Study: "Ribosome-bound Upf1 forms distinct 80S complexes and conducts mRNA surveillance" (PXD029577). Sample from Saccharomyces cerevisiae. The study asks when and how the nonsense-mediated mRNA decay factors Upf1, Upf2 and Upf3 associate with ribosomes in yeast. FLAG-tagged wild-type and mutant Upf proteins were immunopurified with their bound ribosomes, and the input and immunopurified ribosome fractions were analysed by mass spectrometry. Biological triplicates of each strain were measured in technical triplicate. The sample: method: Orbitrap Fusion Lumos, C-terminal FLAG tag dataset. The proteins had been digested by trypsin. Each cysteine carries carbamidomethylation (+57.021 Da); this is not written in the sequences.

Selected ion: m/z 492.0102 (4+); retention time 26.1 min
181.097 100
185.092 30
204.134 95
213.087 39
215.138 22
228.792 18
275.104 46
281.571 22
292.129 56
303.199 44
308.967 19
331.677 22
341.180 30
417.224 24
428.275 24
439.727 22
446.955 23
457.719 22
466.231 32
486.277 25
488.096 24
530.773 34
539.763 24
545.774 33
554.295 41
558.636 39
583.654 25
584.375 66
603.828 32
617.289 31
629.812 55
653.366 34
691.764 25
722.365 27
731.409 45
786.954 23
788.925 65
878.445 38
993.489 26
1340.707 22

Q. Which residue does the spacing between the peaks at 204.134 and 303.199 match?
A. The gap amounts to 99.065; the matching residue is valine (V) at residue mass 99.068.

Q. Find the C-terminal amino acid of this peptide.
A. It is lysine (K).

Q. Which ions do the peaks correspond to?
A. 204.134 is y2+, 275.104 is b2-NH3+, 292.129 is b2+, 303.199 is y3+, 554.295 is y10++, 558.636 is y16+++, 584.375 is y6+, 603.828 is y11++, 653.366 is y12++, 731.409 is y14++, 788.925 is y15++

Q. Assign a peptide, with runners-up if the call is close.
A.
#1 YQPDGVVVHRDDPALVGK - 0.99

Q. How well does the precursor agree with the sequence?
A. By calculation the m/z is 492.0102, which means an error of +0.1 ppm.